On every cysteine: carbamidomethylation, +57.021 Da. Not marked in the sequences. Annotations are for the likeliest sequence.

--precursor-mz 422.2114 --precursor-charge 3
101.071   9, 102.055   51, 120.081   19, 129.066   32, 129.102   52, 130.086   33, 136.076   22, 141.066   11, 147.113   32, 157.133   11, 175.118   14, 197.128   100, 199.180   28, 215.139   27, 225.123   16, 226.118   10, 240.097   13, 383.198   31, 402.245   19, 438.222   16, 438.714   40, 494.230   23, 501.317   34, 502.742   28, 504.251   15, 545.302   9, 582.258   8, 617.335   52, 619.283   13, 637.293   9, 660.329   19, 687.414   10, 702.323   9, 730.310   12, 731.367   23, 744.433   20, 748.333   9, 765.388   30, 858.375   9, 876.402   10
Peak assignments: 147.113 y1 +K, 765.388 y6, 383.198 y6++, 129.102 y1-H2O, 130.086 y1-NH3, 438.222 y7-H2O++, 438.714 y7-NH3++, 502.742 y8-H2O++, 225.123 b2-H2O, 102.055 a1, 215.139 a2, 101.071 imm. Q, 120.081 imm. F
Putative peptide: ELEQGERFEK
Conf.: 60%

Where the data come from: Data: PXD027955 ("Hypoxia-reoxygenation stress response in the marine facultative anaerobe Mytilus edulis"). The sample was obtained from Mytilus edulis. Sample details: material: digestive gland mitochondria; extract: phosphoprotein enrichment; treatment: normoxic control. Digestion protease: trypsin. Acquired on Q Exactive.